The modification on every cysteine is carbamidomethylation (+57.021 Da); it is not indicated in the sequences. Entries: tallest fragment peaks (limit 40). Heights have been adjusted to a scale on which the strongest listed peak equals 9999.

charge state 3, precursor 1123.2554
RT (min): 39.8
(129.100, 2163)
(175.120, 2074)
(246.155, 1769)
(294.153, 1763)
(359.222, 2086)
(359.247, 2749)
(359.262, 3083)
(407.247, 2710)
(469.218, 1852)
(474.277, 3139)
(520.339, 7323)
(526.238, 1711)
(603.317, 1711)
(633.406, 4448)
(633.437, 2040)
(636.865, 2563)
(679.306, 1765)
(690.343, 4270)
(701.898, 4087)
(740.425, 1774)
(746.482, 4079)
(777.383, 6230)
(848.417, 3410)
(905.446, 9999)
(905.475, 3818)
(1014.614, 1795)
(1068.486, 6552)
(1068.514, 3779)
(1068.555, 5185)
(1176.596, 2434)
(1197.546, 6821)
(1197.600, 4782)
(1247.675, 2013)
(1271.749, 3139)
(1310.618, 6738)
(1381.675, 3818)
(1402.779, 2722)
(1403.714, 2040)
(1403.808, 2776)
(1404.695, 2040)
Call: ILGVHIIGPNAGEMIAEGTLALEYGASSEDIAR (99%)
Calculated mass: 3366.7130 Da | Mass error: +9.3 ppm | Share of listed intensity explained: 53% | Bond coverage: 17 of 32 | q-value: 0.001
Annotation: {"y(9)": 905.446, "y(11)": 1197.546, "y(12)": 1310.618, "y(10)": 1068.486, "y(7)": 777.383, "b(6)": 633.406, "y(6)": 690.343, "b(7)": 746.482, "y(13)": 1381.675, "y(8)": 848.417, "y(4)": 474.277, "y(3)": 359.247, "b(14)": 1402.779, "y(1)": 175.120, "b(10)": 1014.614, "y(2)": 246.155, "y(10)-NH3^2": 526.238, "y(5)": 603.317}

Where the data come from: Cleaved with trypsin.